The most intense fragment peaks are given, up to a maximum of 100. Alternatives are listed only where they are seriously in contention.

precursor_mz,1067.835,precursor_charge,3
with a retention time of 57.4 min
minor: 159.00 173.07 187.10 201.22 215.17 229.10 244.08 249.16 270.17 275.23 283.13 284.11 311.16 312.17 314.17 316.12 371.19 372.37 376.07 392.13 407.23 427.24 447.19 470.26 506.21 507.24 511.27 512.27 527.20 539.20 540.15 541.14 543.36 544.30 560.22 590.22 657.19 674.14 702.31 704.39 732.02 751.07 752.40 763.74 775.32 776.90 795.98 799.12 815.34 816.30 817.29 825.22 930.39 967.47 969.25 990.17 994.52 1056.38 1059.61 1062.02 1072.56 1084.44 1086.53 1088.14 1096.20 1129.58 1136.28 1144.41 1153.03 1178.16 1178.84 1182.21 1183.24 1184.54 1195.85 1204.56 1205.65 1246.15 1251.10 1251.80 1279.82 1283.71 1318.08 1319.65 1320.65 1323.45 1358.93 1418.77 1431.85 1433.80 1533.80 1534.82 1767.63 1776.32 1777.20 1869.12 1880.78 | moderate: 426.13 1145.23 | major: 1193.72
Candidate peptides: {"YFDLYDPPPDVSC(cam)VDVDTNTISQIGDKK": 0.99}
PTMs: carbamidomethylation on C13; Backbone bonds with an ion: 15 of 27; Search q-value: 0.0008; Protein match: C-myc promoter-binding protein (DENND4A, Q7Z401); Protein positions: 474-501; Organism: Homo sapiens; Stretches of unproven order: Y1-F2, P9-V14, T18-I21, S22-Q23, G25-D26
Peak assignments: 275.23: y2, 283.13: a2, 311.16: b2, 426.13: b3, 427.24: b3 13C, 447.19: y4, 539.20: b4, 560.22: y5, 702.31: b5, 775.32: y7, 817.29: b6, 1086.53: y10-17, 1096.20: y20^2, 1144.41: y21^2, 1184.54: y22-17^2 or y22-18^2, 1204.56: y11, 1205.65: y11 13C, 1319.65: y12, 1418.77: y13, 1533.80: y14, 1534.82: y14 13C

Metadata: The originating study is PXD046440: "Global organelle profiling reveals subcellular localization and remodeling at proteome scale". Species listed for the study: Homo sapiens and Human coronavirus OC43. Sample conditions: strain: HEK293; material: cells. Protease used: trypsin. Acquisition: HCD on Orbitrap Fusion Lumos. MS2 resolution: low (0.5 m/z tolerance).